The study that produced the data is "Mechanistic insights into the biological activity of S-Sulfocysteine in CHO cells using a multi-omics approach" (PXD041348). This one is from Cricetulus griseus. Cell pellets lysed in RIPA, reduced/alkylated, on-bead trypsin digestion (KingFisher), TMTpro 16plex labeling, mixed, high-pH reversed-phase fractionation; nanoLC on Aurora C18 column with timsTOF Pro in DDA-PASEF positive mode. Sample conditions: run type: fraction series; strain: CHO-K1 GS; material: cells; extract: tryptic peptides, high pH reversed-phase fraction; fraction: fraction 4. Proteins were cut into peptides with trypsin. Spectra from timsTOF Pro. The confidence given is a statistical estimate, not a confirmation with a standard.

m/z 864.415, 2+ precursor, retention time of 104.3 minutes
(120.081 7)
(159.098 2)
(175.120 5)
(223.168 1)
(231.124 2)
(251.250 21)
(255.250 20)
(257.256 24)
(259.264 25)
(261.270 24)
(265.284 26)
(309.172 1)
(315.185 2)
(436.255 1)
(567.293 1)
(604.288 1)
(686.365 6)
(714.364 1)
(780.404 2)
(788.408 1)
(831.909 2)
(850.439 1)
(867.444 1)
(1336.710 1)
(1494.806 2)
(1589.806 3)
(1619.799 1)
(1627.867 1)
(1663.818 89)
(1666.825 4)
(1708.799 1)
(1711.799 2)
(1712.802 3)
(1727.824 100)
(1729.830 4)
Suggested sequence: (tmtpro)-MMFM(ox)SSATAFQR
How sure: 90%
PTMs: a TMTpro tag on the N-terminus and oxidation on M4; Elemental formula: C68[13C]7H119N17[15N]2O21S3; Calculated monoisotopic mass: 1726.8166 Da; Measured neutral mass: 1726.815 Da; Residues whose order the peaks leave open: S6-Q11
Assignments: 1727.82 (prec), 120.08 (imm. F), 686.37 (a3), 175.12 (y1), 780.40 (y7), 867.44 (y8), 567.29 (b2), 436.26 (b1), 714.36 (b3)